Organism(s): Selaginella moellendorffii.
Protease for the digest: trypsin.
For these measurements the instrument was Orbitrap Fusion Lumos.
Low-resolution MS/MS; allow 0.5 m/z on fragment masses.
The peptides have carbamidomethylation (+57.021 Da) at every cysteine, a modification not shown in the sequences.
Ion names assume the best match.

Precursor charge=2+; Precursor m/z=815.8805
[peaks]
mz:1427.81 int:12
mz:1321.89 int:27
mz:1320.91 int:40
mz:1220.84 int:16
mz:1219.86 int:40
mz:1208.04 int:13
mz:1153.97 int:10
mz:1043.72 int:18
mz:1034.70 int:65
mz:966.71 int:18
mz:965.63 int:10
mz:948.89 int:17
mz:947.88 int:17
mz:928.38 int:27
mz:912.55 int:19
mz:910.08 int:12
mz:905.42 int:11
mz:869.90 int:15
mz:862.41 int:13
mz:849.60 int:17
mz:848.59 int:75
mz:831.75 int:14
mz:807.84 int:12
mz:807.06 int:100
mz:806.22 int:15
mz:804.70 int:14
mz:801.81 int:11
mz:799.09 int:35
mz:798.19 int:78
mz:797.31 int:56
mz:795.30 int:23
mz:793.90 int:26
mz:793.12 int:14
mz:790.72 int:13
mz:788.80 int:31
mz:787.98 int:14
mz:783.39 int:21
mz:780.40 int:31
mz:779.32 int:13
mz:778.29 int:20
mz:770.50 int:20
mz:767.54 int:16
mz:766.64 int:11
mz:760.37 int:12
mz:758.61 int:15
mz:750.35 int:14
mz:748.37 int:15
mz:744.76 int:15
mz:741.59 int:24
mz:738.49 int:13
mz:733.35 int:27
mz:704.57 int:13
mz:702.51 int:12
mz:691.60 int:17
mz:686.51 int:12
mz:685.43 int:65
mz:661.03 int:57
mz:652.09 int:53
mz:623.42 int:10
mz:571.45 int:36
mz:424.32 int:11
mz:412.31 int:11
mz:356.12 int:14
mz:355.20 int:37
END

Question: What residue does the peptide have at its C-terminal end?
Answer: Lysine (K)

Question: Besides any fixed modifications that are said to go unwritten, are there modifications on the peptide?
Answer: No, there is none to report.

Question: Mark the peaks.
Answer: 412.31 (b3) | 424.32 (y4) | 571.45 (y5) | 661.03 (y12^2) | 685.43 (y6) | 686.51 (y6 13C) | 783.39 (b7) | 807.06 (parent-18^2) | 848.59 (y7) | 849.60 (y7 13C) | 947.88 (y8) | 1034.70 (y9) | 1043.72 (b9-17) | 1219.86 (y11) | 1220.84 (y11 13C) | 1320.91 (y12) | 1321.89 (y12 13C) | 1427.81 (b12)

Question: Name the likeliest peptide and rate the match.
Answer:
1) FYTGQSVYNFGYGK	very high